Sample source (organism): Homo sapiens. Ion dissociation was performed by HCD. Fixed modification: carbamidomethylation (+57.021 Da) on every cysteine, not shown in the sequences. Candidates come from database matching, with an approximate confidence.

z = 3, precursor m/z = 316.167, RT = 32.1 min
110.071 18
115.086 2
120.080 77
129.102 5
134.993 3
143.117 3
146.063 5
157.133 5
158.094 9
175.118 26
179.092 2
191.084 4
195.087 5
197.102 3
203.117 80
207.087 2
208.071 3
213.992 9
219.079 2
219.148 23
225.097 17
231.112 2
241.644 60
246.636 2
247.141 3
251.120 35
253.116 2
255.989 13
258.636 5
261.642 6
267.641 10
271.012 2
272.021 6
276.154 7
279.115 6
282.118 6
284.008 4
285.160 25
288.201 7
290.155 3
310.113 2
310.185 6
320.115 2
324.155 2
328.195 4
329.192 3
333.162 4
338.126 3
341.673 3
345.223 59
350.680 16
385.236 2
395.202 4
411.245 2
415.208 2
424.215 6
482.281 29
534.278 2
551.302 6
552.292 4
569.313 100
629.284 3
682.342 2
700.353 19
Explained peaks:
y1: 175.118
y2: 288.201
y3: 345.223
y4: 482.281
y4++: 241.644
y5: 569.313
y5++: 285.160
y6: 700.353
y6++: 350.680
y7++: 424.215
b2: 247.141
y1-NH3: 158.094
y3-NH3: 328.195
y5-H2O: 551.302
y5-NH3: 552.292
y5-H2O++: 276.154
y6-H2O: 682.342
y6-H2O++: 341.673
y7-H2O++: 415.208
a2: 219.148
int(MS-CO): 191.084
int(HG): 195.087
int(SH-CO): 197.102
int(SH-H2O): 207.087
int(MS): 219.079
int(SH): 225.097
int(FM-CO): 251.120
int(FM): 279.115
int(SHG): 282.118
int(SHGI): 395.202
immonium H: 110.071
immonium F: 120.080
Peptide: VFMSHGIR
Posterior probability: 0.99
Modified residues: none
Monoisotopic mass: 945.4855 Da
Source protein: Caspase-1 (CASP1, P29466)
Position in protein: 233-240
Protein's organism: Homo sapiens
Measured neutral mass: 945.479 Da